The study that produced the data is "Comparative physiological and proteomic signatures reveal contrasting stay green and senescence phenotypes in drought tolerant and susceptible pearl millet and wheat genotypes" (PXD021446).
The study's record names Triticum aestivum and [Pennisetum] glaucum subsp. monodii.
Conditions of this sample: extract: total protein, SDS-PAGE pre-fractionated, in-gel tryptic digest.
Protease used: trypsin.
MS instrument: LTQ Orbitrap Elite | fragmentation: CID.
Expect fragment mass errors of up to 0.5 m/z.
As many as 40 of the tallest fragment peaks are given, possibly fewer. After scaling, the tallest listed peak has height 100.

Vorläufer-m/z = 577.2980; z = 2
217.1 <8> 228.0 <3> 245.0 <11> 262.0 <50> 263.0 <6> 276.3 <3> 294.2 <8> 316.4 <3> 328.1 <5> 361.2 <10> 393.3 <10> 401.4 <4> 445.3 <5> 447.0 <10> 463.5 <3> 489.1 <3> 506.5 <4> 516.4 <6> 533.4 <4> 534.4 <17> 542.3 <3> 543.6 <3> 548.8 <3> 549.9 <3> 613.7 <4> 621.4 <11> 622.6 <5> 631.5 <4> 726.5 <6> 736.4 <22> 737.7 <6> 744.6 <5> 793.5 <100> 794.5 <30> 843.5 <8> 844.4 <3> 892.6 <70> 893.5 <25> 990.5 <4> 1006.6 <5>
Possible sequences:
1) FNVGDDIVFK | secure
Modifications: none
Molecular formula: C54H80N12O16
Calculated monoisotopic mass: 1152.5815 Da
Precursor mass error: -0.1 ppm
Explained intensity: 81%
Bond coverage: 8 of 9
Precursor neutral mass: 1152.581 Da
Fragment assignments: 245.0 -> b2-NH3, 262.0 -> b2, 276.3 -> y2-H2O, 294.2 -> y2, 361.2 -> b3, 393.3 -> y3, 401.4 -> b4-NH3, 447.0 -> y8^2, 506.5 -> y4, 516.4 -> b5-NH3, 533.4 -> b5, 621.4 -> y5, 736.4 -> y6, 793.5 -> y7, 794.5 -> y7 isotope, 843.5 -> b8-NH3, 844.4 -> b8-NH3 isotope, 892.6 -> y8, 893.5 -> y8 isotope, 990.5 -> b9-NH3, 1006.6 -> y9